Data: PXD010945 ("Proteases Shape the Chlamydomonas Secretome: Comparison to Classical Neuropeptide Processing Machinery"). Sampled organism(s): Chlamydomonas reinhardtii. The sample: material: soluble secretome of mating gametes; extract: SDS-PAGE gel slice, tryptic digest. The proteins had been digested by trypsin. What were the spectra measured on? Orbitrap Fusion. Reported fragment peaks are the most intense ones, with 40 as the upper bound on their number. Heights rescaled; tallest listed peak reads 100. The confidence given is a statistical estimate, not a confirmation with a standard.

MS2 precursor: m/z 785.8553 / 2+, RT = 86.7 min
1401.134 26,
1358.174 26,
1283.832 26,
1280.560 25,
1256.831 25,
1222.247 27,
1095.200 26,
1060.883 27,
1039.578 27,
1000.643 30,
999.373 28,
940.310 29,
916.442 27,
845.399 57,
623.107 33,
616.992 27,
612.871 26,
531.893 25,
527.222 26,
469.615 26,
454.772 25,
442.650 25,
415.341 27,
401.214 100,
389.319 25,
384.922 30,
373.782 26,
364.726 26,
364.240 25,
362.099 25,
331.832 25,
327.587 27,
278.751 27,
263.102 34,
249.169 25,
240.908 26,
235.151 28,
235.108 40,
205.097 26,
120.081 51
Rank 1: FDFGSTATDLDPER - good, 90%
PTMs: none | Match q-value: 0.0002 | Source protein: FAD/NAD(P)-binding domain-containing protein (CHLRE_02g098850v5, A8I208) | Protein positions: 489-502 | Organism: Chlamydomonas reinhardtii | Order taken from the database: F1-D2, F3-T6, T8-D11, P12-R14
Peak assignments: 401.21 [y3] | 845.40 [y7] | 120.08 [imm F] | 235.11 [a2] | 263.10 [b2] | 916.44 [y8]